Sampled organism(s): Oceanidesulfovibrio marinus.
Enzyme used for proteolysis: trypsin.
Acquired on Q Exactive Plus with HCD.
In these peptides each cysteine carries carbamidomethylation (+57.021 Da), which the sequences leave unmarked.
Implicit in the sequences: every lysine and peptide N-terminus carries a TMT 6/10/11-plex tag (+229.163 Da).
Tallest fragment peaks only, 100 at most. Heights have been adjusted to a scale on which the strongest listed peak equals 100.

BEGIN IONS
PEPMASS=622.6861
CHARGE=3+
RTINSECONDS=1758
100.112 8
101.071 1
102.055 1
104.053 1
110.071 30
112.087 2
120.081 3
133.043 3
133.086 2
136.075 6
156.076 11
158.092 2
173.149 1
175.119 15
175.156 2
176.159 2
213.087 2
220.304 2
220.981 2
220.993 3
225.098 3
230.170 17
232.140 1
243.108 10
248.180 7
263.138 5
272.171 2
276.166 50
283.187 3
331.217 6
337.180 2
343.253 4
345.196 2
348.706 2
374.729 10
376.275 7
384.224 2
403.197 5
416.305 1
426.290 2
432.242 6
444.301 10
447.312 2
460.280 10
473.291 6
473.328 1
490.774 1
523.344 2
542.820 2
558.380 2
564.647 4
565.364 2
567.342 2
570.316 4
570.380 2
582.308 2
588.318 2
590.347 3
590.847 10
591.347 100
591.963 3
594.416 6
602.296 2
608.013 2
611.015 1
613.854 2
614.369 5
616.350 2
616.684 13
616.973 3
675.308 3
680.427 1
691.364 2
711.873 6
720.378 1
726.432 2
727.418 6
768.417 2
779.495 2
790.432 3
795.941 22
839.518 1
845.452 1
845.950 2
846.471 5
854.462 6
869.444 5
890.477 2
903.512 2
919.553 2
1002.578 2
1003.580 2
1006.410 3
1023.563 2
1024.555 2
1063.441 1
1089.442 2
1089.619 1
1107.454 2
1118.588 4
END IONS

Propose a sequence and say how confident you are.
TIPGEYLDKDTR
Probability correct: 0.99
Other contenders: n/a

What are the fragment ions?
* 175.119 = y1 +R
* 276.166 = y2 +T
* 374.729 = y4^2+ +KD
* 432.242 = y5^2+ +D
* 570.316 = y7^2+ +YL
* 711.873 = y10^2+ +PGE
* 768.417 = y11^2+ +I
* 331.217 = b1 +T
* 444.301 = b2 +I
* 727.418 = b5 +PGE
* 890.477 = b6 +Y
* 1118.588 = b8 +LD
* 795.941 = b10^2+ +KD
* 846.471 = b11^2+ +T
* 158.092 = y1-NH3
* 426.290 = b2-H2O
* 523.344 = b3-H2O
* 416.305 = a2
* 616.684 = parent-H2O^3+
* 588.318 = internal DKD
* 102.055 = imm(E)
* 112.087 = imm(R-NH3)
* 136.075 = imm(Y)
* 230.170 = cleaved tag

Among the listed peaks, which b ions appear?
b1, b2, b5, b6, b8, b10 and b11.

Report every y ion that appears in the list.
y1, y2, y4, y5, y7, y10 and y11.